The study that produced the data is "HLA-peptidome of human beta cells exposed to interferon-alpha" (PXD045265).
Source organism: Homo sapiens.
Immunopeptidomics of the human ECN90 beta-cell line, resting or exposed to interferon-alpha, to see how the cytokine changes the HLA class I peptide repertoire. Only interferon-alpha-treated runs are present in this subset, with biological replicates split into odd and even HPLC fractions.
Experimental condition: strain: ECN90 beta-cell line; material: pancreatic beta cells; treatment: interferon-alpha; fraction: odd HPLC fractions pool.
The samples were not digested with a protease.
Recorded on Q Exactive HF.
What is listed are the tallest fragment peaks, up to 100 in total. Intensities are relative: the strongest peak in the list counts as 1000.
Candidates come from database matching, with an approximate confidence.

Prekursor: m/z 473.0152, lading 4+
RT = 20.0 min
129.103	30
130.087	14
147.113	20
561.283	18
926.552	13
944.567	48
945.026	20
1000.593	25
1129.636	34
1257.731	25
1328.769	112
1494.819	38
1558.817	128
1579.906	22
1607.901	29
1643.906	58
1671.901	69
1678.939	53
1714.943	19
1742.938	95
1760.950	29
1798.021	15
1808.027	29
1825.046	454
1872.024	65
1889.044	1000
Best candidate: RM[+15.9949]KEAKEKRQEQIAK [0.99]
Molecular formula: C78H141N27O25S; Monoisotopic mass: 1888.0313 Da; Mass error: +0.2 ppm; Share of listed intensity explained: 73%; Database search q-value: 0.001; Protein's organism: Homo sapiens; Precursor neutral mass: 1888.032 Da; Order taken from the database: R1-E4, K8-Q12
Ion assignments: {"147.113": "y1", "1000.593": "y8", "1129.636": "y9", "1257.731": "y10", "1328.769": "y11", "561.283": "b4", "1558.817": "b12", "1671.901": "b13", "1742.938": "b14", "129.103": "y1-H2O", "130.087": "y1-NH3", "1714.943": "y14-H2O", "1494.819": "b12-CH4SO", "1607.901": "b13-CH4SO", "1678.939": "b14-CH4SO", "1643.906": "a13", "945.026": "prec 2+", "1889.044": "prec"}